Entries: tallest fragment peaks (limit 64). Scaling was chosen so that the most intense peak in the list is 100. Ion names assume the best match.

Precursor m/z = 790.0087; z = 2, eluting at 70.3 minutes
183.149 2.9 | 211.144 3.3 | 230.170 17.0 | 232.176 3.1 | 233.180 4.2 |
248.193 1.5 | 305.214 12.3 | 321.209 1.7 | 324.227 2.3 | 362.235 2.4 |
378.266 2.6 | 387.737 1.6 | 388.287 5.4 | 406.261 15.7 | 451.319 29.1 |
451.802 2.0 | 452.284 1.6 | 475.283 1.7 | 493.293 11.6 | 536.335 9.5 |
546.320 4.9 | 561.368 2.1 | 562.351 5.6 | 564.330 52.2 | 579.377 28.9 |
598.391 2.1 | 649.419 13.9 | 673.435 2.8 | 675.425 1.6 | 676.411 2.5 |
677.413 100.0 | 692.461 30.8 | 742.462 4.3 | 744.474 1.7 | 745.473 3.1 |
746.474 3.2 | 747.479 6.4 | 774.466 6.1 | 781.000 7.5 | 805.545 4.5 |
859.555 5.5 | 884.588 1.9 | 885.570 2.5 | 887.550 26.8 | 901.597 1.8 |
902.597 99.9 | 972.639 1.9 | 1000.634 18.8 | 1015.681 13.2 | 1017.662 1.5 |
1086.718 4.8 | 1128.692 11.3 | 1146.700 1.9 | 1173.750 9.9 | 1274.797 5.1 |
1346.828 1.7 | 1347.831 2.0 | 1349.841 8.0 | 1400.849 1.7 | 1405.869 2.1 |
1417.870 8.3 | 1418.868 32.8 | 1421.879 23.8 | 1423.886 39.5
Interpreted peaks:
183.15 → int(LP-CO)
211.14 → int(LP)
305.21 → tag ion
324.23 → int(LPI)
378.27 → a1
406.26 → b1
451.32 → y1
451.80 → y5++
452.28 → int(PIIQ)
475.28 → b2-H2O
493.29 → b2
536.34 → a3
546.32 → b3-H2O
561.37 → y2-H2O
562.35 → y2-NH3
564.33 → b3
579.38 → y2
649.42 → a4
677.41 → b4
692.46 → y3
746.47 → a5
774.47 → b5
781.00 → prec-H2O++
805.55 → y4
859.56 → a6
885.57 → y5-NH3
887.55 → b6
902.60 → y5
972.64 → a7
1000.63 → b7
1015.68 → y6
1086.72 → y7
1128.69 → b8
1173.75 → y8
Candidate sequences:
* (+304.21)-TSALPIIQK(+304.21), probability 99%
Mods: a TMTpro tag on the N-terminus and a TMTpro tag on K9; Elemental formula: C60[13C]14H129N13[15N]4O19; Theoretical neutral mass: 1578.0002 Da; Precursor mass error: +1.7 ppm; Share of listed intensity explained: 74%; Backbone bonds with an ion: 8 of 8; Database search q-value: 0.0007; From protein: Perilipin-2 (PLIN2, Q99541); Position in protein: 63-71; Species: Homo sapiens; Precursor neutral mass: 1578.003 Da; Cleavage: one end was not made by the enzyme; Residues the ladder does not order: none

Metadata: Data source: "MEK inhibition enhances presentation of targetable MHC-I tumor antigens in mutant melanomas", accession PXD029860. The analysed material came from Homo sapiens. MHC-I peptide immunoprecipitation from melanoma cell lines treated with MEK inhibitors (binimetinib or trametinib), multiplexed quantitative LC-MS/MS on Orbitrap Q Exactive HF-X or Orbitrap Exploris 480. Recorded for this sample: strain: SK-MEL-28; material: melanoma cells. The protein sample was treated with trypsin for digestion. Acquired on Orbitrap Exploris 480 with HCD.